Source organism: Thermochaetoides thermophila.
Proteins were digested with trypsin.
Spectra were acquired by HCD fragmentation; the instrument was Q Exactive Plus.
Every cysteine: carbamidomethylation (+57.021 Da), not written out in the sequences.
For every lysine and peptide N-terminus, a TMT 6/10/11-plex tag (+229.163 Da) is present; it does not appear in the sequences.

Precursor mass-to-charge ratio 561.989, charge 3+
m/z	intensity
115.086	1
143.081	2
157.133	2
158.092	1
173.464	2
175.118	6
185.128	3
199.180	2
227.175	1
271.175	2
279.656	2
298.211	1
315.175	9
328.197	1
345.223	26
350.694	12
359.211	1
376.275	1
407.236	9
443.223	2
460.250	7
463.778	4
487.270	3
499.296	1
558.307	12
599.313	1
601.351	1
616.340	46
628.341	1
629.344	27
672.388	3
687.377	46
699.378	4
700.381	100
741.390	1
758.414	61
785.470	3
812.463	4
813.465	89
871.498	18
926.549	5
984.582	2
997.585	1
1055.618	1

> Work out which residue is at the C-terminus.
Arginine [R].

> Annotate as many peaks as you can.
m/z 175.118: y1 +R
m/z 345.223: y3 +GL
m/z 460.250: y4 +D
m/z 616.340: y6 +GV
m/z 687.377: y7 +A
m/z 758.414: y8 +A
m/z 871.498: y9 +I
m/z 984.582: y10 +L
m/z 1055.618: y11 +A
m/z 359.211: b1 +E
m/z 487.270: b2 +Q
m/z 558.307: b3 +A
m/z 629.344: b4 +A
m/z 700.381: b5 +A
m/z 813.465: b6 +L
m/z 926.549: b7 +I
m/z 997.585: b8 +A
m/z 158.092: y1-NH3
m/z 271.175: y2-NH3
m/z 328.197: y3-NH3
m/z 443.223: y4-NH3
m/z 599.313: y6-NH3
m/z 741.390: y8-NH3
m/z 601.351: a4
m/z 672.388: a5
m/z 785.470: a6
m/z 115.086: internal AA-CO
m/z 143.081: internal AA
m/z 157.133: internal AL-CO
m/z 185.128: internal AL
m/z 199.180: internal LI-CO
m/z 227.175: internal LI
m/z 298.211: internal ALI

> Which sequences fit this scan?
EQAAALIAAGVDGLR - firm

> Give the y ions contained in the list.
y1, y3, y4, y6, y7, y8, y9, y10 and y11.

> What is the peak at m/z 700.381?
The ion observed at m/z 700.381 is b5. It represents the first 5 residues (EQAAA), charge 1+.

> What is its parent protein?
Inosine-5'-monophosphate dehydrogenase (CTHT_0060430, G0SF13, Chaetomium thermophilum), residues 324 to 338.

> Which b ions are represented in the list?
b1, b2, b3, b4, b5, b6, b7 and b8.